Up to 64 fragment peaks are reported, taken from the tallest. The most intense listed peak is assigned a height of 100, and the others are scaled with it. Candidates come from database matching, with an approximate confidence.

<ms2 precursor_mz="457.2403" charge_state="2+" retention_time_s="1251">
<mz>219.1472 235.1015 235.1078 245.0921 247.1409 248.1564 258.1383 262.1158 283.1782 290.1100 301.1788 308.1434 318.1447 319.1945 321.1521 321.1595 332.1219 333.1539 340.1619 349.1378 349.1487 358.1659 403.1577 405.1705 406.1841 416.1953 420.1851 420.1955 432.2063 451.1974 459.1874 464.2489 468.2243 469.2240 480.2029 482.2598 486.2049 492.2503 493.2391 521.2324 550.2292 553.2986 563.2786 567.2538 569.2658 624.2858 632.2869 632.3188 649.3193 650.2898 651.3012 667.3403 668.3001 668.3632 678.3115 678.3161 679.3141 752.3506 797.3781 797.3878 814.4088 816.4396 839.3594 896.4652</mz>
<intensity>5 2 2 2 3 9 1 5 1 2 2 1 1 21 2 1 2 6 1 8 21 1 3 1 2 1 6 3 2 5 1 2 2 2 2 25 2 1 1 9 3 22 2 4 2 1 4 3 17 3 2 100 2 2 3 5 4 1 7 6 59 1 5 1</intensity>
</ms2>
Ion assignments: 248.1564 (y2 +TK) | 319.1945 (y3 +A) | 482.2598 (y4 +Y) | 553.2986 (y5 +A) | 667.3403 (y6 +N) | 814.4088 (y7 +F) | 247.1409 (b2 +VF) | 464.2489 (y4-18) | 649.3193 (y6-18) | 797.3781 (y7-17) | 219.1472 (a2) | 235.1078 (int AY) | 262.1158 (int FN) | 333.1539 (int FNA) | 349.1487 (int NAY) | 420.1851 (int NAYA)
Matches:
1. VFNAYATK | 99%
Calculated mass: 912.4705 Da | Mass error: -4.9 ppm | Bond coverage: 6 of 7 | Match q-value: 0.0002 | Measured neutral mass: 912.466 Da | Order taken from the database: T7-K8

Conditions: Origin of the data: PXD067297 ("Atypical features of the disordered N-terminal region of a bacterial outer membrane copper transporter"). The sample was prepared from Caulobacter vibrioides NA1000. Experimental condition: strain: NA1000; medium: PYE. Proteins were cut into peptides with trypsin. Which instrument? timsTOF Pro.